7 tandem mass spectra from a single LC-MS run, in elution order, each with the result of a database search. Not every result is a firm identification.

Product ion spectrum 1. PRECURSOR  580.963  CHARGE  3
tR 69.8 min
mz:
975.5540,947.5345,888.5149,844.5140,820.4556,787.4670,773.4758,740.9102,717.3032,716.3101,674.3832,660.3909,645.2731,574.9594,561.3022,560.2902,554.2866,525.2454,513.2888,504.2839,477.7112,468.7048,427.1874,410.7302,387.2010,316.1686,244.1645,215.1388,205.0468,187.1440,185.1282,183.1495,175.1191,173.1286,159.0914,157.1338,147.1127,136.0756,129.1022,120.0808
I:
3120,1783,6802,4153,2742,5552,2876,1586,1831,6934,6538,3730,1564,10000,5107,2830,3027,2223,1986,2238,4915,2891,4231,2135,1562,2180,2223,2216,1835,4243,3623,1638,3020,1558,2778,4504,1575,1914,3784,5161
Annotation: 175.12 [y1 +R], 561.30 [y5], 674.38 [y6 +L], 787.47 [y7 +L], 888.51 [y8 +T], 513.29 [y9^2 +H], 645.27 [b6], 716.31 [b7 +A], 427.19 [b8^2 +H], 477.71 [b9^2 +T], 504.28 [y9-H2O^2], 468.70 [b9-H2O^2], 525.25 [b10-H2O^2], 574.96 [precursor-H2O^3], 157.13 [int LA-CO], 185.13 [int LA], 187.14 [int TL-CO], 215.14 [int TL]
Top hit: M[+15.9949]MAAE[-18.0106]LAHTLLSLGER
Estimated confidence: speculative, 20%
Other candidates: MM[+15.9949]AAE[-18.0106]LAHTLLSLGER (speculative, 5%)

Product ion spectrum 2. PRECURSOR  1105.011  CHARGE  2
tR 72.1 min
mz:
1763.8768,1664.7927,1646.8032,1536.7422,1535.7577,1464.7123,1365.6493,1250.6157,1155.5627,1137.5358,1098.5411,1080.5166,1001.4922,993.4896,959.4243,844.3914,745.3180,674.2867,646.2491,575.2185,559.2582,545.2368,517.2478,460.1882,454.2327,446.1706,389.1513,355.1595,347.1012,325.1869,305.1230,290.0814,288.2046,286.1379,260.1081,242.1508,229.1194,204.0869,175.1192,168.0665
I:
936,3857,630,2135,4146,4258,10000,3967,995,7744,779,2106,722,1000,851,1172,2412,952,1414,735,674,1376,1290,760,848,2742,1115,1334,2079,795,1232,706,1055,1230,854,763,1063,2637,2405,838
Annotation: nothing assigned
Top hit: not identified

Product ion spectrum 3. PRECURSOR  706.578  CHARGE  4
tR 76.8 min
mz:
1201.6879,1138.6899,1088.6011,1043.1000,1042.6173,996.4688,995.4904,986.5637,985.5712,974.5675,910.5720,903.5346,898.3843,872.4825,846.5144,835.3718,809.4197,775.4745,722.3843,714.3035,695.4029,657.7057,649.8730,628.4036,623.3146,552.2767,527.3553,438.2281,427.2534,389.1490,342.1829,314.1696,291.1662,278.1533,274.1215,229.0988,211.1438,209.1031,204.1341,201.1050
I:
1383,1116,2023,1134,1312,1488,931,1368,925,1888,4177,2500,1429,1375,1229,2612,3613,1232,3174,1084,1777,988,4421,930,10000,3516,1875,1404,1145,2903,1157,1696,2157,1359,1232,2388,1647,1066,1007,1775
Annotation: 204.13 [y2 +GK], 291.17 [y3 +S], 552.28 [y5 +NF], 623.31 [y6 +A], 722.38 [y7 +V], 809.42 [y8 +S], 995.49 [y9 +W], 342.18 [int PMI]
Top hit: GTPMINSMVEWDHSIEWSVANFSGK at M+1
Estimated confidence: good, 85%
Other candidates: GTPMIN[+0.9840]SMVEWDHSIEWSVANFSGK (speculative, 5%)
Molecular formula: C125H184N32O39S2; Matched intensity: 32%; Cleavages seen: 7 of 24; Order taken from the database: G1-E16, N21-F22, G24-K25

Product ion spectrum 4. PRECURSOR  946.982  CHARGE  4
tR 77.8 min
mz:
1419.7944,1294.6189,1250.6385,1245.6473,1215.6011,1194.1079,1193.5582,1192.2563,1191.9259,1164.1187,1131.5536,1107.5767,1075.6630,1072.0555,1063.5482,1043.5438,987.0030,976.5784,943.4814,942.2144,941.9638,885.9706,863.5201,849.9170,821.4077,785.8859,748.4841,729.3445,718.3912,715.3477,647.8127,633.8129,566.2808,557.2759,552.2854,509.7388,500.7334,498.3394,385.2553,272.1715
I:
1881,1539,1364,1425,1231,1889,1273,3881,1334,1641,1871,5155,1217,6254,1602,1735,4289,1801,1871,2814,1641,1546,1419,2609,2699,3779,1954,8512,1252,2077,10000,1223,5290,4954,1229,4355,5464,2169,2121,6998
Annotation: 272.17 [y2 +PR], 385.26 [y3 +I], 498.34 [y4 +L], 748.48 [y6 +HI], 1075.66 [y9 +VLD], 1419.79 [y12 +TNE], 885.97 [y15^2 +TSY], 943.48 [y16^2 +D], 987.00 [y17^2 +S], 1043.54 [y18^2 +L], 1072.06 [y19^2 +G], 1107.58 [y20^2 +A], 1164.12 [y21^2 +L], 1245.65 [y22^2 +Y], 509.74 [b10^2], 1131.55 [b11 +I], 566.28 [b11^2], 1294.62 [b12 +Y], 647.81 [b12^2], 729.34 [b13^2 +Y], 785.89 [b14^2 +L], 821.41 [b15^2 +A], 849.92 [b16^2 +G], 1063.55 [y19-NH3^2], 500.73 [b10-H2O^2], 557.28 [b11-H2O^2]
Top hit: HQSAHLDAGTIYYLAGLSDTSYTNEVLDHILIPR at M+1
Estimated confidence: firm, 99%
Molecular formula: C169H259N45O54; Matched intensity: 79%; Cleavages seen: 16 of 33; Order taken from the database: H1-T10, T20-Y22, T23-E25, V26-D28, H29-I30, P33-R34

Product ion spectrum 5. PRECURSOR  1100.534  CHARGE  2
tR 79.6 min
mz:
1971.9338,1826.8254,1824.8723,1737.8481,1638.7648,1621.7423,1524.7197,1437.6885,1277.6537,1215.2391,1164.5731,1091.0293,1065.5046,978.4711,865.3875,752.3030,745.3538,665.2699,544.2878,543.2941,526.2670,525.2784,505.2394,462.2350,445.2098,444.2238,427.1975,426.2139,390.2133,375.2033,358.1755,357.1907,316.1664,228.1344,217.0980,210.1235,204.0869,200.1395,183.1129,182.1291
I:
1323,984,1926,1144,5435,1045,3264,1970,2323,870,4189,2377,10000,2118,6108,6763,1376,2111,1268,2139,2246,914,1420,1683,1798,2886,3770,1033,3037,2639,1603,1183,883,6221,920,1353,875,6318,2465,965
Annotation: 390.21 [y3 +GWK], 505.24 [y4 +D], 665.27 [y5 +C[+57.0215]], 752.30 [y6 +S], 865.39 [y7 +L], 978.47 [y8 +I], 1065.50 [y9 +S], 1164.57 [y10 +V], 1277.65 [y11 +L], 1437.69 [y12 +C[+57.0215]], 1524.72 [y13 +S], 1638.76 [y14 +N], 1824.87 [y16 +SV], 1971.93 [y17 +F], 228.13 [b2 +QV], 375.20 [b3 +F], 462.24 [b4 +S], 316.17 [y2-NH3], 1621.74 [y14-NH3], 210.12 [b2-H2O], 357.19 [b3-H2O], 358.18 [b3-NH3], 444.22 [b4-H2O], 445.21 [b4-NH3], 543.29 [b5-H2O], 745.35 [b7-NH3], 200.14 [a2], 1091.03 [precursor-H2O^2]
Top hit: QVFSVNSC[+57.0215]LVSILSC[+57.0215]DGWK at M+1
Estimated confidence: firm, 99%
Molecular formula: C96H151N25O30S2; Matched intensity: 83%; Cleavages seen: 15 of 18; Order taken from the database: Q1-V2, G17-K19

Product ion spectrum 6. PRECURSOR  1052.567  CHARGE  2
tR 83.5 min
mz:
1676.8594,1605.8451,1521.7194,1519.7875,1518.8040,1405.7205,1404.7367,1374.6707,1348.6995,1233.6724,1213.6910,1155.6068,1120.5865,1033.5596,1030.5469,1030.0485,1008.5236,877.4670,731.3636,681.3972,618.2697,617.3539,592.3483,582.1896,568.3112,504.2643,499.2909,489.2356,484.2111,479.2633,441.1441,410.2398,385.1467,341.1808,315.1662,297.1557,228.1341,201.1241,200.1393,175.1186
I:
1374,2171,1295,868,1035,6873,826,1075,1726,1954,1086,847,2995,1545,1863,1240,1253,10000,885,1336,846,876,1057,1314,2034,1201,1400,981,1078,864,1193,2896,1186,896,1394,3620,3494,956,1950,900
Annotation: 504.26 [y4], 617.35 [y5 +L], 877.47 [y7 +PY], 1033.56 [y9 +GV], 1120.59 [y10 +S], 1233.67 [y11 +L], 1348.70 [y12 +N[+0.9840]], 1405.72 [y13 +G], 1518.80 [y14 +I], 1605.85 [y15 +S], 1676.86 [y16 +A], 228.13 [b2 +NL], 315.17 [b3 +S], 499.29 [b5 +LA], 297.16 [b3-H2O], 410.24 [b4-H2O], 568.31 [b6-H2O], 681.40 [b7-H2O], 200.14 [a2], 201.12 [int LS], 341.18 [int SGVP], 489.24 [int PYLD], 731.36 [int PYLDEL]
Top hit: NLSLASIGN[+0.9840]LSGVPYLDELK
Estimated confidence: firm, 99%
Molecular formula: C94H154N22O32; Matched intensity: 74%; Cleavages seen: 13 of 19; Order taken from the database: N1-L2, G12-V13, P14-Y15, D17-K20

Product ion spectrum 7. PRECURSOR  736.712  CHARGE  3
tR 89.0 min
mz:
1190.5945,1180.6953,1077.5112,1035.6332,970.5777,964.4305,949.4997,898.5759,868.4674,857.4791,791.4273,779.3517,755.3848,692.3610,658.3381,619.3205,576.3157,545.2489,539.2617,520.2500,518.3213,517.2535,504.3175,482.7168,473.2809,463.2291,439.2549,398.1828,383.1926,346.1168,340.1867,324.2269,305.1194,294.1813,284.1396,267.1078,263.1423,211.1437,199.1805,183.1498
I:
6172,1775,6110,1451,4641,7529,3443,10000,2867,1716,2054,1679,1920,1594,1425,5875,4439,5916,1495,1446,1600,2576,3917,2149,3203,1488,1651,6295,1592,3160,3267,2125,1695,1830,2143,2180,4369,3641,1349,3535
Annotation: 692.36 [y6], 791.43 [y7 +V], 949.50 [y9 +SA]
Top hit: EADIYLLDDPLSAVDIMVSK at M+1
Estimated confidence: tentative, 60%

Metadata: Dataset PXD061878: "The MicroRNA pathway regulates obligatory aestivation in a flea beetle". This sample is of Psylliodes chrysocephalus origin. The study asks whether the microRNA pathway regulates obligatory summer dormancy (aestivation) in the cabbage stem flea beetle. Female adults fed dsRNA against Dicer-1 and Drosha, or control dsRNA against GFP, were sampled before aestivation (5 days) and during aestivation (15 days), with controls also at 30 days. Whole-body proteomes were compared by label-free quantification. Sample details: material: whole body, adult females (pool of 4). The enzyme used for digestion was trypsin. Instrument: Q Exactive, HCD.